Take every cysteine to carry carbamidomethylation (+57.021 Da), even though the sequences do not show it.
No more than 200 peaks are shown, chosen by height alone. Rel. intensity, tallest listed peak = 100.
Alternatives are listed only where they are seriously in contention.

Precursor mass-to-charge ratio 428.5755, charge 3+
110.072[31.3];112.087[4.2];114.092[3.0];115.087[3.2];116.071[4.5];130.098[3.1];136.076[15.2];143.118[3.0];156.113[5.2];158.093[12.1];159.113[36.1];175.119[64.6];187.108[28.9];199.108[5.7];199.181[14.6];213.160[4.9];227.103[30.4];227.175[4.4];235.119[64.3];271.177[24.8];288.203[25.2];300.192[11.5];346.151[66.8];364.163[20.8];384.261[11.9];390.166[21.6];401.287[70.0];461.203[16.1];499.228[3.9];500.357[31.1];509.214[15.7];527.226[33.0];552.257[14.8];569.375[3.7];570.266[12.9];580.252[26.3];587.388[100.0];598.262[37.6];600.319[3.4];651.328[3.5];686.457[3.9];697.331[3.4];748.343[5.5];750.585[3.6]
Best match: HPEYAVSVLLR, probability 99%
Elemental formula: C59H94N16O16 | Mass error: +1.0 ppm | Share of listed intensity explained: 94% | Cleavages seen: 9 of 10 | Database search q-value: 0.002 | Protein's organism: Bos taurus | Observed mass: 1282.705 Da | Order taken from the database: H1-P2
Peak identities:
175.119: y1
288.203: y2
401.287: y3
500.357: y4
587.388: y5
686.457: y6
235.119: b2
364.163: b3
527.226: b4
598.262: b5
697.331: b6
158.093: y1-NH3
271.177: y2-NH3
384.261: y3-NH3
569.375: y5-H2O
346.151: b3-H2O
509.214: b4-H2O
580.252: b5-H2O
499.228: a4
570.266: a5
159.113: int. VS-CO
187.108: int. VS
199.108: int. PE-CO
199.181: int. LL-CO
213.160: int. VL
227.103: int. PE
227.175: int. LL
300.192: int. SVL
390.166: int. PEY
461.203: int. PEYA
110.072: immonium H
112.087: immonium R-NH3
136.076: immonium Y

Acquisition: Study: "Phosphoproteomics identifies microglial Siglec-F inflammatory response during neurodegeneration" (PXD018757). The sample was obtained from Mus musculus. The sample: method: TMT labelled, phosphopeptide enrichment, LC-MS/MS. Digestion of the proteins employed trypsin. Fragment ions were generated by HCD.